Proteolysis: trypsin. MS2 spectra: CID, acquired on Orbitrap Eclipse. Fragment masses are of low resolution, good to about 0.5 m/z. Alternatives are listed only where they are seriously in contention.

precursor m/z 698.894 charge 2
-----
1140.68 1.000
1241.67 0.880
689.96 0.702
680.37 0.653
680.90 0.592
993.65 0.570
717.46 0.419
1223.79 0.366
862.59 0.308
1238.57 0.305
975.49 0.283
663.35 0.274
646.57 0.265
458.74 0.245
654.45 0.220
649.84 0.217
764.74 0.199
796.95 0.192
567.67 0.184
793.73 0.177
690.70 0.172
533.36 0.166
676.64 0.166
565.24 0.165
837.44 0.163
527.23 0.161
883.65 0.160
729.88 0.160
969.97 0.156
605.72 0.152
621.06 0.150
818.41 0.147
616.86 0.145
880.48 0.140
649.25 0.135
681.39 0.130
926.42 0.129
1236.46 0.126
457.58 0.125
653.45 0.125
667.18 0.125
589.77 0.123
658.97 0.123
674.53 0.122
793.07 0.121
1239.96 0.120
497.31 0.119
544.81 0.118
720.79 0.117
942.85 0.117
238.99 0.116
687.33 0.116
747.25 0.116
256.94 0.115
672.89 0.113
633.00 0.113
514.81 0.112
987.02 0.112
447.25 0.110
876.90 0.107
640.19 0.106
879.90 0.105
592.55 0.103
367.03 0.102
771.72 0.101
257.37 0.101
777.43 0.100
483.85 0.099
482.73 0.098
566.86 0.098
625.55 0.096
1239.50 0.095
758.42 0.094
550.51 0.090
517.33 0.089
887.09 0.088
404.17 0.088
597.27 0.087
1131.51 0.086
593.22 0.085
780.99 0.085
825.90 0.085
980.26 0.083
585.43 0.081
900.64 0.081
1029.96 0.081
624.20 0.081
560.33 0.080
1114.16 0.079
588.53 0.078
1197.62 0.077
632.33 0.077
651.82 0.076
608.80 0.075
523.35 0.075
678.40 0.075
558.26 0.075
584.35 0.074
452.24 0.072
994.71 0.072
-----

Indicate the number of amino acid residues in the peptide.
Residue count: 9.

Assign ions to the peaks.
| m/z | ion |
|---|---|
| 404.17 | y3 |
| 517.33 | y4 |
| 717.46 | y6 |
| 452.24 | b1 |
| 565.24 | b2 |
| 680.37 | b3 |
| 880.48 | b5 |
| 993.65 | b6 |
| 1140.68 | b7 |
| 1241.67 | b8 |
| 862.59 | b5-H2O |
| 1223.79 | b8-H2O |
| 689.96 | precursor-H2O²⁺ |
| 994.71 | b6+i |

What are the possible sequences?
[TMTpro]-FLDLSLFTH
Certainty: high, 99%
Other contenders: none in contention

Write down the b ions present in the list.
b1, b2, b3, b5, b6, b7 and b8.

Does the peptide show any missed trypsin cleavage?
No missed sites.

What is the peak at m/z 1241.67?
Ion: b8. m/z: 1241.67. Corresponds to the first 8 residues (FLDLSLFT), charge 1+.